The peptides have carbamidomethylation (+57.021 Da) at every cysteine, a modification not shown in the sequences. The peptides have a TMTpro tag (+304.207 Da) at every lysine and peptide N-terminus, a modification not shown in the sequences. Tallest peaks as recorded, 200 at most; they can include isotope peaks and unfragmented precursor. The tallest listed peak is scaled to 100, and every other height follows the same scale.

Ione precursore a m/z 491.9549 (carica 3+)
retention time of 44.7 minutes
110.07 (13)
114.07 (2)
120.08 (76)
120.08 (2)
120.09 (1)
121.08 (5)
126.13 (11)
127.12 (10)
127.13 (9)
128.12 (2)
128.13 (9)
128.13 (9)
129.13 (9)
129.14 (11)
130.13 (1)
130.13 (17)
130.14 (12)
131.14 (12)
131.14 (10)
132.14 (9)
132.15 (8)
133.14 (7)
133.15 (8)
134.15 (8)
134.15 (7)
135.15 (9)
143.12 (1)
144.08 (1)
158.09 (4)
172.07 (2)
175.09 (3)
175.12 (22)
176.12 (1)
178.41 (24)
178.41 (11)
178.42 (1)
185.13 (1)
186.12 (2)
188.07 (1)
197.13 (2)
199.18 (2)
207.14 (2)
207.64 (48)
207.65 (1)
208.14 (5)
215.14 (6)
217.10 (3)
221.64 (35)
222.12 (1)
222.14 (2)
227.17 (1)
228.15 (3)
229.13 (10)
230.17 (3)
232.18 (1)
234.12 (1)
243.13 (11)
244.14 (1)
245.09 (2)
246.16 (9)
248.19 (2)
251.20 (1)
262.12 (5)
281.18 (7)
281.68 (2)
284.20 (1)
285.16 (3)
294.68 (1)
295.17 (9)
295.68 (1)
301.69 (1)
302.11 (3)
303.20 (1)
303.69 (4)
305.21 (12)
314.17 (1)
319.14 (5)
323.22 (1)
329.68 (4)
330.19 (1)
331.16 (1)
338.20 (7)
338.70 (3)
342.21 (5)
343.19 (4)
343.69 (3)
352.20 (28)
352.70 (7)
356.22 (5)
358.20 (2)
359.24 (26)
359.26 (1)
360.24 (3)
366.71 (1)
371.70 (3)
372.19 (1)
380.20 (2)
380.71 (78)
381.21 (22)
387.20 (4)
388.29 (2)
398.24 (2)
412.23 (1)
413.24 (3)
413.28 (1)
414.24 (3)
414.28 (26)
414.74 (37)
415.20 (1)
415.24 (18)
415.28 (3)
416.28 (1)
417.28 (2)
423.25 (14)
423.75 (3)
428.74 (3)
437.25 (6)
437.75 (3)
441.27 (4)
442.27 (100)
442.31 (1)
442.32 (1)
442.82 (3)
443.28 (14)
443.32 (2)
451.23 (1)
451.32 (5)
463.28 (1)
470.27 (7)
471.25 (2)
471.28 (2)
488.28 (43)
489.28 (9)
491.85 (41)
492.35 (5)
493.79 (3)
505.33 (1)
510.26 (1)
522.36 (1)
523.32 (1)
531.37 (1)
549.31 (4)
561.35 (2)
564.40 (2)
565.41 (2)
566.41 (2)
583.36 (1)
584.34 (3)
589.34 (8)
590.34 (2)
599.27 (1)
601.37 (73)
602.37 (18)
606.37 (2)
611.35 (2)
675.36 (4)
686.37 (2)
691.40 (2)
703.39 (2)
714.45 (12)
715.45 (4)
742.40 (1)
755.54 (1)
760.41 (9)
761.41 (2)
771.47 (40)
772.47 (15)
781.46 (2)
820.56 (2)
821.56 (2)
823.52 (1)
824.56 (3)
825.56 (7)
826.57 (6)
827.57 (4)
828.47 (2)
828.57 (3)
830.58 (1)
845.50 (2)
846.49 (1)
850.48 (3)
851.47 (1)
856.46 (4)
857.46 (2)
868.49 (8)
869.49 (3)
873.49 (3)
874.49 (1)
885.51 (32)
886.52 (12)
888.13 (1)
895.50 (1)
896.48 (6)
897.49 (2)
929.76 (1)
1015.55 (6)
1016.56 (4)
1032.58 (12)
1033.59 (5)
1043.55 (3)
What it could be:
1. HFNGLLEIAR (near certain)
Calculated monoisotopic mass: 1472.8424 Da; Error: +0.3 ppm; Bonds covered: 9 of 9; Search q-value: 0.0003; Source protein: Transportin-3 (TNPO3, Q9Y5L0)
Annotated peaks:
imm. H	110.07
imm. F	120.08
imm. F isotope	121.08
reporter	126.13
reporter	127.12
reporter	127.13
reporter	128.13
reporter	128.13
reporter	129.13
reporter	129.14
reporter	130.13
reporter	130.13
reporter	130.14
reporter	131.14
reporter	131.14
reporter	132.14
reporter	132.15
reporter	133.14
reporter	133.15
reporter	134.15
reporter	134.15
reporter	135.15
int(NG-28)	144.08
y1-17	158.09
int(NG)	172.07
y1	175.12
y1 isotope	176.12
int(IA)	185.13
int(LL-28)	199.18
int(LE-28)	215.14
b1(2+)	221.64
b1(2+) isotope	222.14
int(LL)	227.17
y2-17	229.13
int(FN-28)	234.12
int(LE)	243.13
int(LE) isotope	244.14
y2	246.16
int(FN)	262.12
int(GLL)	284.20
int(NGL)	285.16
b2(2+)	295.17
b2(2+) isotope	295.68
cleaved tag	305.21
int(EIA)	314.17
int(FNG)	319.14
y3-17	342.21
b3-18(2+)	343.19
b3-18(2+) isotope	343.69
b3(2+)	352.20
b3(2+) isotope	352.70
int(LLE)	356.22
y3	359.24
y3 isotope	360.24
b4-18(2+)	371.70
b4-17(2+)	372.19
b4(2+)	380.71
b4(2+) isotope	381.21
int(NGLL)	398.24
int(GLLE)	413.24
a1	414.28
b5-17(2+)	428.74
b5(2+)	437.25
b5(2+) isotope	437.75
b1	442.27
y4-18	470.27
y4-17	471.25
y4-18 isotope	471.28
y4	488.28
y4 isotope	489.28
b6(2+)	493.79
a2	561.35
y5-18	583.36
y5-17	584.34
b2	589.34
b2 isotope	590.34
y5	601.37
y5 isotope	602.37
b3	703.39
y6	714.45
y6 isotope	715.45
b4-18	742.40
b4	760.41
b4 isotope	761.41
y7	771.47
y7 isotope	772.47
a5	845.50
a5 isotope	846.49
b5-17	856.46
b5-17 isotope	857.46
y8-17	868.49
y8-17 isotope	869.49
b5	873.49
b5 isotope	874.49
y8	885.51
y8 isotope	886.52
y9-17	1015.55
y9-17 isotope	1016.56
y9	1032.58
y9 isotope	1033.59

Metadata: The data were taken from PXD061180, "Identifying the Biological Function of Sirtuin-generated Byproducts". Species: Homo sapiens. Conditions of this sample: strain: HCT116; material: cell lysate; extract: soluble fraction after 48-58 °C heat gradient; multiplexed treatments: water control, O-acetyl-ADP-ribose, ADP-ribose, nicotinamide, NAD, AMP (1 mM each). The proteins underwent trypsin digestion. Instrument: Orbitrap Fusion Lumos, HCD.